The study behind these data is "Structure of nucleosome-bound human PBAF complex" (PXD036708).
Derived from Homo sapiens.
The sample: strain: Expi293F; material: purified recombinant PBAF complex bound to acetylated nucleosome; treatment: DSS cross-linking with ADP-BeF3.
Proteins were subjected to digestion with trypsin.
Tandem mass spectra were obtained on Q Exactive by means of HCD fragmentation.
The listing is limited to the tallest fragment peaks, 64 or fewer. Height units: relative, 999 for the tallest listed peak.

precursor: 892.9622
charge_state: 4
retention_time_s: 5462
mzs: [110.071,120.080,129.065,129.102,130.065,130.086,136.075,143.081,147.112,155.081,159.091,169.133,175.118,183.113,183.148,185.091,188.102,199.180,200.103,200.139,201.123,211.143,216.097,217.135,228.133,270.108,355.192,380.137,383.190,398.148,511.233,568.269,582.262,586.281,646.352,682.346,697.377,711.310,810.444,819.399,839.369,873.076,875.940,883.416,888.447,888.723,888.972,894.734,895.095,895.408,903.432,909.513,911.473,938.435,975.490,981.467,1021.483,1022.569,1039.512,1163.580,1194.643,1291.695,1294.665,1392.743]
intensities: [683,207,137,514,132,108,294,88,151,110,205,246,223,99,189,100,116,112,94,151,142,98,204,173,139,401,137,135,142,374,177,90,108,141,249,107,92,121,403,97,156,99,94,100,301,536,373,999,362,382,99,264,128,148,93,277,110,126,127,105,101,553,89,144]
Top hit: EMHLAEQVTNNLKELAQQVTPGDIVSTYGVRK
P(correct): 0.99
Runners-up: none
Modifications: none | Monoisotopic mass: 3567.8355 Da | Matched intensity: 50% | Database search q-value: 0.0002 | Source protein: Bromodomain-containing protein 7 (BRD7, Q9NPI1) | Position in protein: 582-613 | Measured neutral mass: 3567.820 Da | Order taken from the database: E1-H3, A5-E6, T9-E14, A16-Q17, G22-I24, S26-R31
Interpreted peaks: {"147.112": "y1", "810.444": "y7", "909.513": "y8", "1194.643": "y11", "1291.695": "y12", "646.352": "y12++", "1392.743": "y13", "398.148": "b3", "511.233": "b4", "711.310": "b6", "839.369": "b7", "938.435": "b8", "819.399": "b14++", "875.940": "b15++", "975.490": "b17++", "1039.512": "b18++", "129.102": "y1-H2O", "130.086": "y1-NH3", "380.137": "b3-H2O", "1021.483": "b9-H2O", "155.081": "int(PG)", "183.113": "int(VT-H2O)", "188.102": "int(TN-CO)", "200.103": "int(AQ)", "200.139": "int(QV-CO)", "201.123": "int(VT)", "216.097": "int(TN)", "228.133": "int(QV)", "270.108": "int(PGD)", "383.190": "int(PGDI)", "110.071": "Imm-H", "136.075": "Imm-Y"}